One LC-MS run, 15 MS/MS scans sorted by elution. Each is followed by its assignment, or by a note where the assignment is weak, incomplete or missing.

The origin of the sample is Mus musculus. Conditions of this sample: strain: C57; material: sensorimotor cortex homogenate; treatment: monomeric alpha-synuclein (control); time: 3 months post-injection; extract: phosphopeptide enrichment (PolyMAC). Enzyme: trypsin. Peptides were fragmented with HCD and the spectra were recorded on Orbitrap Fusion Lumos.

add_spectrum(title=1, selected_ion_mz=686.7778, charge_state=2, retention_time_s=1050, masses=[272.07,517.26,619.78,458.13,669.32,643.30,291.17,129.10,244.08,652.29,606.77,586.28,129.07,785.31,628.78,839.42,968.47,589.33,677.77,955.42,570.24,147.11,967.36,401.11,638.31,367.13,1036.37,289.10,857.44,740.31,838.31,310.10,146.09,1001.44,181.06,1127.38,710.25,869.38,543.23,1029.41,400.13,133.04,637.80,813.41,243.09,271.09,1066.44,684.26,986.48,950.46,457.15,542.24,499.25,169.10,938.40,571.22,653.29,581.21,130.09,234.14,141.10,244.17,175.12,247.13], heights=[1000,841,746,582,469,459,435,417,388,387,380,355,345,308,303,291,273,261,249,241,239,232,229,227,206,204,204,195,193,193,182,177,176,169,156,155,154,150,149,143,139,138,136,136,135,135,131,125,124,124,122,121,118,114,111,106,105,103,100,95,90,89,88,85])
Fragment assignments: 147.11 (y1+ +K) | 234.14 (y2+ +S) | 291.17 (y3+ +G) | 517.26 (y5+ +PE) | 684.26 (y6+ +S[+79.9663]) | 785.31 (y7+ +T) | 955.42 (y9+ +GI) | 289.10 (b2+ +QC[+57.0215]) | 129.10 (y1-H2O+) | 130.09 (y1-NH3+) | 499.25 (y5-H2O+) | 586.28 (y6-H3PO4+) | 857.44 (y9-H3PO4+) | 938.40 (y9-NH3+) | 986.48 (y10-H3PO4+) | 1066.44 (y10-H2O+) | 271.09 (b2-H2O+) | 272.07 (b2-NH3+) | 400.13 (b3-H2O+) | 401.11 (b3-NH3+) | 457.15 (b4-H2O+) | 458.13 (b4-NH3+) | 570.24 (b5-H2O+) | 571.22 (b5-NH3+) | 677.77 (parent-H2O++) | 133.04 (Imm-C(cam))
Top candidate: QC[+57.0215]EGITS[+79.9663]PEGSK
P(correct): 0.99
Elemental formula: C51H86N15O25PS
Explained intensity: 46%
Organism: Mus musculus

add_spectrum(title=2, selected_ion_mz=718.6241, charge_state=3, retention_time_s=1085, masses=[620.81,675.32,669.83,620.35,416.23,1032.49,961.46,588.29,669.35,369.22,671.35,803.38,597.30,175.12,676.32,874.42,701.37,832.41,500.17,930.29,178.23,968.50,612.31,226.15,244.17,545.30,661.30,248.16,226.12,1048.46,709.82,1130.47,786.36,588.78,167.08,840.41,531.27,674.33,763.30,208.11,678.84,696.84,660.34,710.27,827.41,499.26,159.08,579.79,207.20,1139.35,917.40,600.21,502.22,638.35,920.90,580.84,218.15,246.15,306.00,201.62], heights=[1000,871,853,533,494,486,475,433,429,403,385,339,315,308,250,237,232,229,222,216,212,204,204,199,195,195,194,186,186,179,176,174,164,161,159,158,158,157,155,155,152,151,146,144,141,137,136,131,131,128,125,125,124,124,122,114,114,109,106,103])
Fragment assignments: 175.12 (y1+ +R) | 246.15 (y2+ +A) | 531.27 (y5+ +PMG) | 588.29 (y6+ +G) | 675.32 (y7+ +S) | 803.38 (y8+ +Q) | 874.42 (y9+ +A) | 961.46 (y10+ +S) | 786.36 (y8-NH3+) | 763.30 (b7-H3PO4+) | 930.29 (b8-H2O+)
Top candidate: RYSGDS[+79.9663]DSSASSAQSGPMGAR
P(correct): 0.45
Next best: RYS[+79.9663]GDSDSSASSAQSGPMGAR 0.35; other 0.20
Positional isomers that this scan does not fully resolve.
Organism: Mus musculus

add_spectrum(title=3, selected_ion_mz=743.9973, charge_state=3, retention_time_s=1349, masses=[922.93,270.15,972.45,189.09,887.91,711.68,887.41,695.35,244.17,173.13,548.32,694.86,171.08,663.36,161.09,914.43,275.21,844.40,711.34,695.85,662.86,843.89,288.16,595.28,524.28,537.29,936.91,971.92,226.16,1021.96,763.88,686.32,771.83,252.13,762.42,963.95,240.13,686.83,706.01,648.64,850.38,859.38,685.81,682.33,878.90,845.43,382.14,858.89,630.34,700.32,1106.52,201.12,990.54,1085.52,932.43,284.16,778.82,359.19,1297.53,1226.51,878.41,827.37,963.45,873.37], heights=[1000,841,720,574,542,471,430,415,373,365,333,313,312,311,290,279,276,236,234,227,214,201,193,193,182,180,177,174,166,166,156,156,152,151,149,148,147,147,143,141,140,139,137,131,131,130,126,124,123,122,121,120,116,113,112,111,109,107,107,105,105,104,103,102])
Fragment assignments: 275.21 (y2+ +KK) | 548.32 (y4+ +C[+57.0215]L) | 663.36 (y5+ +D) | 762.42 (y6+ +V) | 971.92 (y15++) | 189.09 (b2+ +ST) | 288.16 (b3+ +V) | 359.19 (b4+ +A) | 763.88 (y12-H3PO4++) | 843.89 (y13-H3PO4++) | 887.41 (y14-H3PO4++) | 922.93 (y15-H3PO4++) | 171.08 (b2-H2O+) | 270.15 (b3-H2O+) | 685.81 (b12-H3PO4++) | 161.09 (a2+) | 711.34 (parent-H3PO4+++) | 173.13 (internal-TV-CO) | 201.12 (internal-TV) | 711.68 (parent-H3PO4+++ isotope) | 844.40 (y13-H3PO4++ isotope) | 887.91 (y14-H3PO4++ isotope)
Top candidate: STVASC[+57.0215]MHRQET[+79.9663]VDC[+57.0215]LKK
P(correct): 0.99
Elemental formula: C86H149N28O33PS3
Explained intensity: 51%
Organism: Mus musculus

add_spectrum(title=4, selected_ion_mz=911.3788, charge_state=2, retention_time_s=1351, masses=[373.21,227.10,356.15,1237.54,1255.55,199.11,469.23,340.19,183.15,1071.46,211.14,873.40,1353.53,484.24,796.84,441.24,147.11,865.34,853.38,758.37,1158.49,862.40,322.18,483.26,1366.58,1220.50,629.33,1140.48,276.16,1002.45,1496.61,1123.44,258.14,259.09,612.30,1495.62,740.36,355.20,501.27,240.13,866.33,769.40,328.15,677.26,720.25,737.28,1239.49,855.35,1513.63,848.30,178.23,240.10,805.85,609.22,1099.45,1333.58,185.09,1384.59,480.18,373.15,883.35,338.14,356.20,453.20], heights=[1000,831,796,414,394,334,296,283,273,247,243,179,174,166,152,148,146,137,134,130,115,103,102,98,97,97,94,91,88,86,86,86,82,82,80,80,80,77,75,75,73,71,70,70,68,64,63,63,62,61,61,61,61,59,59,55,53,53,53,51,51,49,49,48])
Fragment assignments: 147.11 (y1+ +K) | 276.16 (y2+ +E) | 373.21 (y3+ +P) | 501.27 (y4+ +Q) | 629.33 (y5+ +Q) | 758.37 (y6+ +E) | 873.40 (y7+ +D) | 1002.45 (y8+ +E) | 1353.53 (y11+ +PSS[+79.9663]) | 677.26 (y11++) | 211.14 (b2+ +LP) | 340.19 (b3+ +E) | 469.23 (b4+ +E) | 258.14 (y2-H2O+) | 355.20 (y3-H2O+) | 483.26 (y4-H2O+) | 484.24 (y4-NH3+) | 612.30 (y5-NH3+) | 740.36 (y6-H2O+) | 1071.46 (y9-H3PO4+) | 1158.49 (y10-H3PO4+) | 1255.55 (y11-H3PO4+) | 1384.59 (y12-H3PO4+) | 1513.63 (y13-H3PO4+) | 805.85 (y14-H3PO4++) | 322.18 (b3-H2O+) | 183.15 (a2+) | 441.24 (a4+) | 862.40 (parent-H3PO4++) | 185.09 (internal-PS) | 199.11 (internal-PE-CO) | 227.10 (internal-PE) | 259.09 (internal-EE) | 338.14 (internal-PEE-H2O) | 356.15 (internal-PEE) | 453.20 (internal-PEEP)
Top candidate: LPEEPSS[+79.9663]EDEQQPEK
P(correct): 0.80
Next best: LPEEPS[+79.9663]SEDEQQPEK 0.15
Positional isomers that this scan does not fully resolve.
Organism: Mus musculus

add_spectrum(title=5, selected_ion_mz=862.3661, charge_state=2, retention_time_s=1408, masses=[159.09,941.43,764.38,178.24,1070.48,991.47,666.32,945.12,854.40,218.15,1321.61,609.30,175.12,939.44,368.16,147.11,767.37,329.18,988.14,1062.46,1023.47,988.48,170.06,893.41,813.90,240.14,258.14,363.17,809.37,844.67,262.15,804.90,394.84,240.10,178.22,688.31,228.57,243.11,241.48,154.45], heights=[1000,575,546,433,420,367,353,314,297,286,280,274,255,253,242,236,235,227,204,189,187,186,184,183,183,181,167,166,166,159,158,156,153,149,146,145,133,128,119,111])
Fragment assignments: 175.12 (y1+ +R) | 262.15 (y2+ +S) | 609.30 (y5+ +PSY) | 666.32 (y6+ +G) | 767.37 (y7+ +T) | 854.40 (y8+ +S) | 941.43 (y9+ +S) | 1070.48 (y10+ +E)
Top candidate: ASQS[+79.9663]SLESSTGPSYSR
P(correct): 0.70
Next best: ASQSS[+79.9663]LESSTGPSYSR 0.20; AS[+79.9663]QSSLESSTGPSYSR 0.10
Positional isomers that this scan does not fully resolve.
Organism: Mus musculus

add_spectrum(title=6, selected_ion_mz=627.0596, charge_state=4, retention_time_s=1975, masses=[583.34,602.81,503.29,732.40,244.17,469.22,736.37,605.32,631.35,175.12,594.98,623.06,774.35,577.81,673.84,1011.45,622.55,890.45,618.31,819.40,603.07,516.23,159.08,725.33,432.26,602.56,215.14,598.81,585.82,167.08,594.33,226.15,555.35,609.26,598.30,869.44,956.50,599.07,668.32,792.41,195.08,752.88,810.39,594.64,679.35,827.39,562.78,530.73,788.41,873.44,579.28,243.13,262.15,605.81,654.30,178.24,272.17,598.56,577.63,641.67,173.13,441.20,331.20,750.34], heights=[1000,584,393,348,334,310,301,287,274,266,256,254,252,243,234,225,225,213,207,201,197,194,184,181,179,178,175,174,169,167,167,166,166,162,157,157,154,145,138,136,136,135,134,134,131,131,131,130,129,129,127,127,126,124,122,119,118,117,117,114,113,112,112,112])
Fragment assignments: 175.12 (y1+ +R) | 262.15 (y2+ +S) | 432.26 (y4+ +IG) | 503.29 (y5+ +A) | 631.35 (y6+ +Q) | 732.40 (y7+ +T) | 869.44 (y8+ +H) | 956.50 (y9+ +S) | 585.82 (y11++ +TI) | 598.30 (y21++++) | 668.32 (b17+++) | 469.22 (b4-H3PO4+) | 679.35 (b6-H3PO4+) | 873.44 (b8-H3PO4+) | 562.78 (b10-H3PO4++) | 602.56 (parent-H3PO4++++) | 622.55 (parent-H2O++++) | 598.56 (y21++++ isotope) | 598.81 (y21++++ 2nd isotope)
Top candidate: DRQS[+79.9663]PLHGNHITISHTQAIGSR
P(correct): 0.98
Elemental formula: C101H166N37O36P
Explained intensity: 29%
Organism: Mus musculus

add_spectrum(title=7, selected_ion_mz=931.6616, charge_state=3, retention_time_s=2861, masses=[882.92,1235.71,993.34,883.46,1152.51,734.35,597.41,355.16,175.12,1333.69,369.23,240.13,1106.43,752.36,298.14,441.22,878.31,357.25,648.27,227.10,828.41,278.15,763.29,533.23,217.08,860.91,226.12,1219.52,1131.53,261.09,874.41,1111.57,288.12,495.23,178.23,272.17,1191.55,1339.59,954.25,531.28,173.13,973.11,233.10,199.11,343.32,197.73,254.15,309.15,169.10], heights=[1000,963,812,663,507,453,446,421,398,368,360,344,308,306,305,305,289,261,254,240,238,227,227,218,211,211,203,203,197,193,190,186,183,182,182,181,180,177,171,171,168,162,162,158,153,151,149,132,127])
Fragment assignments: 175.12 (y1+ +R) | 533.23 (y4+ +NED) | 648.27 (y5+ +D) | 763.29 (y6+ +D) | 878.31 (y7+ +D) | 993.34 (y8+ +D) | 1106.43 (y9+ +L) | 1219.52 (y10+ +L) | 261.09 (b2+ +ME) | 233.10 (a2+) | 288.12 (internal-SAE)
Top candidate: MES[+79.9663]EAGADDSAEEGDLLDDDDNEDR
P(correct): 0.60
Next best: MESEAGADDS[+79.9663]AEEGDLLDDDDNEDR 0.30
Positional isomers that this scan does not fully resolve.
Organism: Mus musculus

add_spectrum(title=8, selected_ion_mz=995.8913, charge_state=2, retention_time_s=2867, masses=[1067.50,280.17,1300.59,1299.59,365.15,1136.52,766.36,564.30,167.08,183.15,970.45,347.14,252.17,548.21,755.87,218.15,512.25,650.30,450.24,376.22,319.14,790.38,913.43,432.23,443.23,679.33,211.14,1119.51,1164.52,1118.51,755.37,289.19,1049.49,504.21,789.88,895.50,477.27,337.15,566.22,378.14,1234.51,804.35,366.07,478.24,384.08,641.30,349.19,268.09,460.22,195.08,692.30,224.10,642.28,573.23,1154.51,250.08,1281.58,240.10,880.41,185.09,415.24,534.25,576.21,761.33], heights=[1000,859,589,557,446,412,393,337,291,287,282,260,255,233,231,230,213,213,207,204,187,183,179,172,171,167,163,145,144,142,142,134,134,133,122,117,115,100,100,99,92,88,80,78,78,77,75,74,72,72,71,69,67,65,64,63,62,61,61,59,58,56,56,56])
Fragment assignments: 218.15 (y2+ +AK) | 289.19 (y3+ +A) | 376.22 (y4+ +S) | 477.27 (y5+ +T) | 564.30 (y6+ +S) | 679.33 (y7+ +D) | 766.36 (y8+ +S) | 913.43 (y9+ +F) | 970.45 (y10+ +G) | 1067.50 (y11+ +P) | 1234.51 (y12+ +S[+79.9663]) | 804.35 (y15++ +PLY) | 384.08 (b3+ +ESS[+79.9663]) | 1049.49 (y11-H2O+) | 1136.52 (y12-H3PO4+) | 1299.59 (y13-H3PO4+) | 650.30 (y13-H3PO4++) | 755.37 (y15-H3PO4++) | 366.07 (b3-H2O+) | 576.21 (b5-H2O+) | 183.15 (internal-PL-CO) | 211.14 (internal-PL) | 378.14 (internal-S[+79.9663]PL) | 504.21 (internal-PGFSD) | 755.87 (y15-H3PO4++ isotope) | 1300.59 (y13-H3PO4+ isotope)
Top candidate: ESS[+79.9663]PLYS[+79.9663]PGFSDSTSAAK
P(correct): 0.75
Next best: ES[+79.9663]SPLYS[+79.9663]PGFSDSTSAAK 0.25
Positional isomers that this scan does not fully resolve.
Organism: Mus musculus

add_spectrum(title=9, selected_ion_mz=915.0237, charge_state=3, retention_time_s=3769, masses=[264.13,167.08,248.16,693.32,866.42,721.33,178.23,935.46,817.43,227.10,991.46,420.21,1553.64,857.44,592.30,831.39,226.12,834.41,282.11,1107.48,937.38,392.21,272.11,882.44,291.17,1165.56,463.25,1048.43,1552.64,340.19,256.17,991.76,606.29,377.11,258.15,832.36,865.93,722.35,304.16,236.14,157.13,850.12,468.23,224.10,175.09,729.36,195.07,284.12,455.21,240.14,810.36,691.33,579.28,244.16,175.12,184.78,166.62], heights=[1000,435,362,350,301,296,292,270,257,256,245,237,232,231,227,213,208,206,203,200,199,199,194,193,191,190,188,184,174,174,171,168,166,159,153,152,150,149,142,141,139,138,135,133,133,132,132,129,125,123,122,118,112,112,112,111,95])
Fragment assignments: 291.17 (y3+ +GSK) | 392.21 (y4+ +T) | 463.25 (y5+ +A) | 592.30 (y6+ +E) | 721.33 (y7+ +E) | 834.41 (y8+ +L) | 935.46 (y9+ +T) | 468.23 (y9++) | 1165.56 (y11+ +ET) | 377.11 (b3+ +C[+57.0215]TD) | 832.36 (y16-H3PO4++)
Top candidate: C[+57.0215]TDPELVS[+79.9663]PDS[+79.9663]GC[+57.0215]ETTLEEATGSK
P(correct): 0.85
Next best: other 0.15
Elemental formula: C103H169N27O52P2S2
Explained intensity: 19%
Organism: Mus musculus

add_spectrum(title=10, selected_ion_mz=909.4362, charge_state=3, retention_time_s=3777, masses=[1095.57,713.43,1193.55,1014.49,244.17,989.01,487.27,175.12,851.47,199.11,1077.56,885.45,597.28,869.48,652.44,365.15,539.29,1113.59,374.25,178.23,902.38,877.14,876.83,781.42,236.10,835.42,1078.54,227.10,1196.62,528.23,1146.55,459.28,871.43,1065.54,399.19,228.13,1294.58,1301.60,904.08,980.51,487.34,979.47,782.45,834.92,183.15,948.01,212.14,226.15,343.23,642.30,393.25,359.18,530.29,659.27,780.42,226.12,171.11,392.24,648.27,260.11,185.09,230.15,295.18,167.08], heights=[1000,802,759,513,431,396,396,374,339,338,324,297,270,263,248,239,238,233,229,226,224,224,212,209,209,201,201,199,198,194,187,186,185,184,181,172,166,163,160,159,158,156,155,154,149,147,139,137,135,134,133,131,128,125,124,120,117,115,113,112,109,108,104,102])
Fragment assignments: 175.12 (y1+ +R) | 374.25 (y3+ +AK) | 487.34 (y4+ +L) | 713.43 (y6+ +PE) | 1193.55 (y10+) | 597.28 (y10++) | 487.27 (b4+) | 885.45 (b8+) | 1014.49 (b9+ +E) | 782.45 (y7-H3PO4+) | 869.48 (y8-H3PO4+) | 1095.57 (y10-H3PO4+) | 1196.62 (y11-H3PO4+) | 1301.60 (b12-H2O+) | 459.28 (a4+) | 359.18 (internal-MQV) | 399.19 (internal-PTAE) | 528.23 (internal-PTAEE) | 659.27 (internal-PTAEEM)
Top candidate: KMQVPTAEEMSSLTPESS[+79.9663]PELAKR
P(correct): 0.90
Elemental formula: C111H189N30O43PS2
Explained intensity: 43%
Organism: Mus musculus

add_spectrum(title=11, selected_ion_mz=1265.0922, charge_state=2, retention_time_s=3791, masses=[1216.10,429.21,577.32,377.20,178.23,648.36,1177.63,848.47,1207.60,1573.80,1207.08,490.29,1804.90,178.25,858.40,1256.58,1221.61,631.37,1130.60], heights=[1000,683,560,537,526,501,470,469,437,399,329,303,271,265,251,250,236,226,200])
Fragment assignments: 377.20 (y3+ +TEK) | 490.29 (y4+ +L) | 577.32 (y5+ +S) | 648.36 (y6+ +A) | 848.47 (y8+ +SL) | 1177.63 (y11+ +SEL) | 1573.80 (y15+) | 1804.90 (y18+ +GSS) | 429.21 (b5-H3PO4+) | 858.40 (b10-H3PO4+) | 1216.10 (parent-H3PO4++) | 1256.58 (parent-NH3++)
Top candidate: SSKGS[+79.9663]PTGSSPNNASELSLASLTEK
P(correct): 0.65
Next best: SS[+79.9663]KGSPTGSSPNNASELSLASLTEK 0.15; S[+79.9663]SKGSPTGSSPNNASELSLASLTEK 0.05; other 0.15
Positional isomers that this scan does not fully resolve.
Organism: Mus musculus

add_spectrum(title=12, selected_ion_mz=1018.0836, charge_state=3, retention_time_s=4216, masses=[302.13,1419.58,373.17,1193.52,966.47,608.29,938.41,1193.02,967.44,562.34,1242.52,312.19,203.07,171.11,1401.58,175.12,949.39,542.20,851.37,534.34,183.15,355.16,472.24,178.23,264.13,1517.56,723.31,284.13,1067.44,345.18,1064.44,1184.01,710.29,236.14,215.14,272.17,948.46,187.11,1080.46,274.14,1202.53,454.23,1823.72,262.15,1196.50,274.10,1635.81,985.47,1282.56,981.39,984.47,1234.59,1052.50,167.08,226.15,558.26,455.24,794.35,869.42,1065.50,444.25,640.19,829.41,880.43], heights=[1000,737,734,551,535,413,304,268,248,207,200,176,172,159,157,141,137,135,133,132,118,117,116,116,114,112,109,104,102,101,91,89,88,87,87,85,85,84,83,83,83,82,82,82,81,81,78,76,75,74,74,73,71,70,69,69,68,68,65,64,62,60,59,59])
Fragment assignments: 175.12 (y1+ +R) | 262.15 (y2+ +S) | 608.29 (y5+ +C[+57.0215]SV) | 723.31 (y6+ +D) | 794.35 (y7+ +A) | 851.37 (y8+ +G) | 938.41 (y9+ +S) | 1067.44 (y10+ +E) | 1196.50 (y11+ +E) | 1517.56 (y14+ +PGS[+79.9663]) | 203.07 (b2+ +SD) | 302.13 (b3+ +V) | 373.17 (b4+ +A) | 472.24 (b5+ +V) | 1419.58 (y14-H3PO4+) | 710.29 (y14-H3PO4++) | 284.13 (b3-H2O+) | 355.16 (b4-H2O+) | 454.23 (b5-H2O+) | 274.14 (a3+) | 345.18 (a4+) | 444.25 (a5+) | 171.11 (internal-VA) | 187.11 (internal-SV) | 274.10 (internal-ESG)
Top candidate: SDVAVPLT[+79.9663]LHGYSDPGS[+79.9663]EESGADC[+57.0215]SVSR
P(correct): 0.50
Next best: SDVAVPLTLHGYS[+79.9663]DPGS[+79.9663]EESGADC[+57.0215]SVSR 0.40; SDVAVPLTLHGY[+79.9663]SDPGS[+79.9663]EESGADC[+57.0215]SVSR 0.10
Positional isomers that this scan does not fully resolve.
Organism: Mus musculus

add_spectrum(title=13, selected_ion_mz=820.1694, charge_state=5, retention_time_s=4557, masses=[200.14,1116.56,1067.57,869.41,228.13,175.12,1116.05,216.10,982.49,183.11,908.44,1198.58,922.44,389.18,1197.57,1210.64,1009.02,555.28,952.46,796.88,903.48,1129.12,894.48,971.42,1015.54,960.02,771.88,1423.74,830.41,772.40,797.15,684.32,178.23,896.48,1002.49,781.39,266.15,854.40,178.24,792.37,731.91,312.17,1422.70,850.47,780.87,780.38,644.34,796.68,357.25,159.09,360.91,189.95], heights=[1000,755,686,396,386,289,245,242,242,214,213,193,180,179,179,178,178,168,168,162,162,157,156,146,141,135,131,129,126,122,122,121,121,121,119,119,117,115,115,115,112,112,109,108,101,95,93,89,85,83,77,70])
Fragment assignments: 175.12 (y1+ +R) | 312.17 (y2+ +H) | 555.28 (y4+ +GW) | 684.32 (y5+ +E) | 869.41 (y7+ +GQ) | 982.49 (y8+ +L) | 1197.57 (y10+ +SQ) | 780.38 (b14-H3PO4++) | 159.09 (Imm-W) | 1198.58 (y10+ isotope)
Top candidate: S[+79.9663]ASQDRLEDVTTHHPWPC[+57.0215]STSQDALSQLGQEGWHR
P(correct): 0.35
Next best: SAS[+79.9663]QDRLEDVTTHHPWPC[+57.0215]STSQDALSQLGQEGWHR 0.15; other 0.50
Positional isomers that this scan does not fully resolve.

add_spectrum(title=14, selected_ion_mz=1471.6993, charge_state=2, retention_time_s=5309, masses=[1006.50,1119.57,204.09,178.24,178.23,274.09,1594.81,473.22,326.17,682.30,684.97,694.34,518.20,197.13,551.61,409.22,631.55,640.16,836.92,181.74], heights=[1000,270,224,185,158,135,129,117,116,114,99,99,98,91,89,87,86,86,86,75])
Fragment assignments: 409.22 (y3+ +FSR) | 682.30 (y6+ +SGE) | 1006.50 (y9+ +PLN) | 1119.57 (y10+ +L) | 1594.81 (y15+) | 197.13 (internal-PV) | 518.20 (internal-PGS[+79.9663]PV)
Top candidate: APGS[+79.9663]PVSSLSADQASSSTLLPLNSGEFSR
P(correct): 0.30
Next best: APGSPVSSLS[+79.9663]ADQASSSTLLPLNSGEFSR 0.10; APGSPVS[+79.9663]SLSADQASSSTLLPLNSGEFSR 0.10; APGSPVSS[+79.9663]LSADQASSSTLLPLNSGEFSR 0.10; other 0.40
Positional isomers that this scan does not fully resolve.

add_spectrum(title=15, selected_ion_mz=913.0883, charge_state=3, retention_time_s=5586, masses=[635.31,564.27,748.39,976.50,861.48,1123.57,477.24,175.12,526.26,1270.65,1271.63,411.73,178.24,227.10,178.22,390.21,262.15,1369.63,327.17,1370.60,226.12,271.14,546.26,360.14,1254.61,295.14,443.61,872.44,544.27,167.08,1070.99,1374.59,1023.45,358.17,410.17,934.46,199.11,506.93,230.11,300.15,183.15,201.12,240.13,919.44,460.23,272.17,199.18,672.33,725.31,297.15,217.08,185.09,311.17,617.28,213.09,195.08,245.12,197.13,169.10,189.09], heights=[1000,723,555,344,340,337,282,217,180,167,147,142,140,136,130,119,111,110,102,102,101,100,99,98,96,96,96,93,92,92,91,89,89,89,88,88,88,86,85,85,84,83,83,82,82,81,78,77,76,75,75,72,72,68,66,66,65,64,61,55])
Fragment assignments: 175.12 (y1+ +R) | 262.15 (y2+ +S) | 390.21 (y3+ +Q) | 477.24 (y4+ +S) | 564.27 (y5+ +S) | 635.31 (y6+ +A) | 748.39 (y7+ +I) | 861.48 (y8+ +L) | 976.50 (y9+ +D) | 1123.57 (y10+ +F) | 1270.65 (y11+ +F) | 271.14 (b3+ +AAQ) | 358.17 (b4+ +S) | 544.27 (b6+ +SV) | 245.12 (y2-NH3+) | 546.26 (y5-H2O+) | 919.44 (y16-NH3++) | 526.26 (b6-H2O+) | 1369.63 (b14-H3PO4+) | 201.12 (internal-VT) | 226.12 (internal-PQ) | 230.11 (internal-QT) | 295.14 (internal-FF) | 327.17 (internal-PQT) | 410.17 (internal-FFD)
Top candidate: AAQSSVTAS[+79.9663]PQTEEFFDLIASSQSR
P(correct): 0.85
Next best: AAQSSVTASPQT[+79.9663]EEFFDLIASSQSR 0.10
Positional isomers that this scan does not fully resolve.
Elemental formula: C113H178N31O46P
Explained intensity: 64%
Organism: Mus musculus